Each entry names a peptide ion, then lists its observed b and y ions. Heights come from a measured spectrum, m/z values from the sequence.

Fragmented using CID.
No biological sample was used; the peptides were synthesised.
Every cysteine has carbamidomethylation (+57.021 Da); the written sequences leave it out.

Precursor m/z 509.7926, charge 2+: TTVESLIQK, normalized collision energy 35
147.11; 1 (y1)
203.10; 28 (b2)
251.17; 1 (y4^2)
275.17; 6 (y2)
302.17; 3 (b3)
388.26; 11 (y3)
431.21; 11 (b4)
459.27; 5 (y8^2)
501.34; 6 (y4)
518.25; 2 (b5)
588.37; 36 (y5)
631.33; 4 (b6)
717.41; 68 (y6)
744.41; 5 (b7)
816.48; 100 (y7)
872.47; 6 (b8)
917.53; 2 (y8)

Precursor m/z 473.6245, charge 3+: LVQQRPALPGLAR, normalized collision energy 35
175.12; 1 (y1)
180.12; 1 (y3^2)
213.16; 9 (b2)
246.16; 1 (y2)
257.16; 19 (y5^2)
313.19; 3 (b5^2)
313.70; 3 (y6^2)
341.22; 3 (b3)
349.22; 1 (y7^2)
359.24; 1 (y3)
361.72; 1 (b6^2)
397.24; 6 (b7^2)
397.75; 4 (y8^2)
416.26; 5 (y4)
453.78; 23 (b8^2)
469.28; 1 (b4)
502.31; 1 (b9^2)
513.31; 20 (y5)
539.83; 15 (y10^2)
587.36; 1 (b11^2)
603.86; 100 (y11^2)
622.88; 1 (b12^2)
625.38; 1 (b5)
626.40; 1 (y6)
653.39; 5 (y12^2)
697.44; 1 (y7)
722.43; 1 (b6)
793.47; 1 (b7)
794.49; 2 (y8)
906.55; 6 (b8)

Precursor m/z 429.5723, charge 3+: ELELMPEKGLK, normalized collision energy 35
147.11; 1 (y1)
159.11; 1 (y3^2)
223.16; 1 (y4^2)
243.13; 2 (b2)
260.20; 2 (y2)
287.68; 1 (y5^2)
317.22; 1 (y3)
336.21; 45 (y6^2)
372.18; 1 (b3)
401.73; 100 (y7^2)
445.31; 1 (y4)
458.27; 69 (y8^2)
485.26; 1 (b4)
514.26; 4 (b9^2)
522.79; 33 (y9^2)
574.36; 1 (y5)
579.33; 1 (y10^2)
616.30; 1 (b5)
671.41; 1 (y6)
713.35; 1 (b6)
802.45; 1 (y7)
842.40; 1 (b7)

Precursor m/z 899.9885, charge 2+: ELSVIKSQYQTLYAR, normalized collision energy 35
330.17; 2 (b3)
379.23; 1 (b7^2)
409.22; 10 (y3)
429.23; 7 (b4)
443.26; 1 (b8^2)
457.74; 1 (y7^2)
522.30; 4 (y4)
542.32; 6 (b5)
565.29; 1 (y9^2)
623.35; 11 (y5)
629.33; 13 (y10^2)
670.41; 2 (b6)
685.88; 14 (y11^2)
735.41; 7 (y12^2)
751.41; 11 (y6)
757.45; 5 (b7)
777.41; 1 (b13^2)
778.93; 19 (y13^2)
835.47; 13 (y14^2)
885.50; 7 (b8)
914.47; 22 (y7)
1042.53; 22 (y8)
1048.57; 4 (b9)
1129.56; 100 (y9)
1176.63; 2 (b10)
1257.66; 47 (y10)
1277.67; 1 (b11)
1370.74; 17 (y11)
1390.76; 4 (b12)
1469.81; 1 (y12)
1553.82; 2 (b13)
1556.84; 2 (y13)
1624.86; 1 (b14)

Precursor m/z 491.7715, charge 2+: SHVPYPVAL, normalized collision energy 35
132.10; 1 (y1)
203.14; 19 (y2)
211.11; 1 (b4^2)
225.10; 1 (b2)
302.21; 1 (y3)
324.17; 2 (b3)
341.17; 3 (b6^2)
390.71; 11 (b7^2)
399.26; 12 (y4)
421.22; 1 (b4)
426.22; 100 (b8^2)
448.26; 1 (y8^2)
562.32; 1 (y5)
584.28; 12 (b5)
659.38; 1 (y6)
681.34; 1 (b6)
758.44; 1 (y7)
780.40; 40 (b7)
851.44; 13 (b8)

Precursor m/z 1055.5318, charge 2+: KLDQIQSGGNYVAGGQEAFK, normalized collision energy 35
294.18; 3 (y2)
357.21; 18 (b3)
365.22; 15 (y3)
485.27; 8 (b4)
494.26; 8 (y4)
521.27; 1 (b10^2)
535.27; 6 (y10^2)
592.29; 1 (y11^2)
598.36; 18 (b5)
602.80; 3 (b11^2)
622.32; 6 (y5)
649.31; 8 (y13^2)
652.34; 3 (b12^2)
679.34; 24 (y6)
687.85; 3 (b13^2)
692.83; 4 (y14^2)
716.36; 1 (b14^2)
726.41; 18 (b6)
736.36; 63 (y7)
807.40; 100 (y8)
808.90; 28 (b16^2)
813.40; 19 (y16^2)
813.45; 19 (b7)
870.47; 9 (b8)
873.43; 13 (b17^2)
877.43; 5 (y17^2)
906.47; 33 (y9)
927.49; 17 (b9)
982.48; 18 (b19^2)
991.48; 69 (y19^2)
1041.53; 12 (b10)
1069.53; 11 (y10)
1183.57; 6 (y11)
1204.60; 21 (b11)
1240.60; 25 (y12)
1297.62; 45 (y13)
1303.66; 65 (b12)
1374.70; 41 (b13)
1384.65; 74 (y14)
1431.72; 14 (b14)
1488.74; 10 (b15)
1512.71; 35 (y15)
1616.80; 10 (b16)
1625.79; 21 (y16)
1745.85; 6 (b17)
1753.85; 26 (y17)
1816.88; 9 (b18)
1963.95; 2 (b19)

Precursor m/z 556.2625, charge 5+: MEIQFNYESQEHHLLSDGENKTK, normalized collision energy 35
207.12; 1 (y5^3)
226.13; 1 (y6^3)
245.65; 3 (y4^2)
248.16; 1 (y2)
261.09; 20 (b2)
310.17; 1 (y5^2)
338.68; 8 (y6^2)
374.17; 9 (b3)
376.26; 1 (y3)
396.20; 1 (y7^2)
414.55; 1 (y11^3)
439.71; 1 (y8^2)
460.24; 4 (y12^3)
490.30; 6 (y4)
496.26; 3 (y9^2)
502.23; 21 (b4)
503.25; 8 (y13^3)
574.95; 100 (y15^3)
596.27; 1 (b14^3)
617.97; 52 (y16^3)
621.33; 14 (y11^2)
649.30; 11 (b5)
662.97; 6 (b16^3)
672.32; 74 (y17^3)
676.36; 3 (y6)
710.33; 30 (y18^3)
720.32; 4 (b18^3)
759.36; 23 (y19^3)
763.34; 16 (b19^3)
763.34; 16 (b6)
801.35; 1 (b20^3)
802.04; 4 (y20^3)
818.41; 6 (y14^2)
837.35; 1 (b13^2)
839.74; 1 (y21^3)
861.92; 5 (y15^2)
877.73; 1 (b22^3)
878.42; 3 (y8)
882.75; 1 (y22^3)
893.90; 1 (b14^2)
926.41; 4 (b7)
926.45; 4 (y16^2)
950.44; 1 (b15^2)
991.51; 1 (y9)
1007.98; 1 (y17^2)
1051.47; 1 (b17^2)
1055.45; 1 (b8)
1065.00; 1 (y18^2)
1079.98; 1 (b18^2)
1104.59; 1 (y10)
1138.53; 1 (y19^2)
1142.48; 1 (b9)
1144.50; 1 (b19^2)
1270.54; 1 (b10)

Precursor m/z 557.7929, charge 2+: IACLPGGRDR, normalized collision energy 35
175.12; 38 (y1)
185.13; 6 (b2)
290.15; 3 (y2)
329.17; 15 (y6^2)
345.16; 55 (b3)
385.72; 11 (y7^2)
413.22; 7 (b8^2)
446.25; 3 (y3)
458.24; 10 (b4)
465.73; 73 (y8^2)
470.74; 10 (b9^2)
501.25; 30 (y9^2)
503.27; 20 (y4)
560.29; 2 (y5)
657.34; 45 (y6)
669.34; 1 (b7)
770.43; 6 (y7)
825.44; 11 (b8)
930.46; 6 (y8)
940.47; 100 (b9)
1001.49; 2 (y9)